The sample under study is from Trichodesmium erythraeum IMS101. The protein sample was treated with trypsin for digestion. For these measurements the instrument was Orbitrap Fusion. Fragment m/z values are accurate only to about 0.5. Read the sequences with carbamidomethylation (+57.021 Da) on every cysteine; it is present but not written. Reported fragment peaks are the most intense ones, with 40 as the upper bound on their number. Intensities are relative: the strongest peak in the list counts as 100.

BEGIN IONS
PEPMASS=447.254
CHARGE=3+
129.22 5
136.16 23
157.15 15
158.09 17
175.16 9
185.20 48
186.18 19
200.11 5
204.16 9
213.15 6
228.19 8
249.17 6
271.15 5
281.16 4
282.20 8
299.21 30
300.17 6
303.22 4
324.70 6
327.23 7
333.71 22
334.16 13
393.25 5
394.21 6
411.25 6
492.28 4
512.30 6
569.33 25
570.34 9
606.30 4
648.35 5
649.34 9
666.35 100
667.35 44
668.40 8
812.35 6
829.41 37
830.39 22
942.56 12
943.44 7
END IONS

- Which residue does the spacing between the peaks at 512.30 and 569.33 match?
  Between the peaks lies a gap of 57.03, matching glycine (G), for which the residue mass is 57.02.

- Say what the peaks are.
  - y1, 175.16
- y3, 411.25
- y4, 512.30
- y5, 569.33
- y6, 666.35
- y6 2+, 333.71
- y7, 829.41
- y8, 942.56
- b2, 213.15
- b3, 327.23
- y1-H2O, 157.15
- y1-NH3, 158.09
- y3-H2O, 393.25
- y3-NH3, 394.21
- y6-H2O, 648.35
- y6-NH3, 649.34
- y6-H2O 2+, 324.70
- a2, 185.20
- a3, 299.21
- immonium Y, 136.16
- y5 isotope, 570.34
- y6 isotope, 667.35
- y7 isotope, 830.39
- y8 isotope, 943.44

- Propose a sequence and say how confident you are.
  1. VINALYPGTHVR (confidence 0.99)